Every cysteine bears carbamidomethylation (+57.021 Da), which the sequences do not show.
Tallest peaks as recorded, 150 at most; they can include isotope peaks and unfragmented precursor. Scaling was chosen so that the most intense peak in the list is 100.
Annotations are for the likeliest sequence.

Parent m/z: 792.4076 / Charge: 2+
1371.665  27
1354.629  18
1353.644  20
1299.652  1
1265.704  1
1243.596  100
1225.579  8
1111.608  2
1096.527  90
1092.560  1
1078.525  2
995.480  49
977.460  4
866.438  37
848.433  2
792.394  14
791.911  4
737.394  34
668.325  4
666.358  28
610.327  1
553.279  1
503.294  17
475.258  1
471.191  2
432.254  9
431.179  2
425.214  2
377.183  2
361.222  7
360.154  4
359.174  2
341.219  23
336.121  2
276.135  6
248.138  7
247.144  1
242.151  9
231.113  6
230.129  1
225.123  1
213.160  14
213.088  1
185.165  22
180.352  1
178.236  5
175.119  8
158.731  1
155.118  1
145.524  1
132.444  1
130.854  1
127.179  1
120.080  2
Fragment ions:
- immonium F, 120.080
- y1, 175.119
- a2, 185.165
- b2, 213.160
- internal LQ, 242.151
- internal QF-CO, 248.138
- internal QF, 276.135
- b3, 341.219
- internal QFT-H2O, 359.174
- y3, 361.222
- internal QFT, 377.183
- y8-NH3²⁺, 425.214
- internal TEEA, 431.179
- y4, 432.254
- y5, 503.294
- y6, 666.358
- y7, 737.394
- y8-H2O, 848.433
- y8, 866.438
- y9, 995.480
- y10-H2O, 1078.525
- y10, 1096.527
- y11-H2O, 1225.579
- y11, 1243.596
- y12-H2O, 1353.644
- y12-NH3, 1354.629
- y12, 1371.665
Shortlist:
  VLQFTEEAYAASVR (prob. 0.99)
Mods: none
Elemental formula: C71H110N18O23
Monoisotopic mass: 1582.7991 Da
Mass error: +1.0 ppm
Intensity explained: 89%
Bond coverage: 11 of 13
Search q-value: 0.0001
Species: Trichoplusia ni
Observed mass: 1582.801 Da
Residues whose order the peaks leave open: V1-L2, S12-V13

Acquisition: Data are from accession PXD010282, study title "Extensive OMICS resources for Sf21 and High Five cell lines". Organisms in this study: Spodoptera frugiperda and Trichoplusia ni. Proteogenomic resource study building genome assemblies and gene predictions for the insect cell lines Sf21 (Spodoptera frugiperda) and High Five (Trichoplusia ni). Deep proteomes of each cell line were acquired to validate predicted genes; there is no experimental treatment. The sample: strain: High Five; material: cells; extract: tryptic peptides, high pH reversed-phase prefractionated; method: MaxQuant Andromeda peak list, HCD FTMS. Protease: trypsin. Peaks come from MaxQuant's processed lists, in which most multiply charged fragments are given as 1+.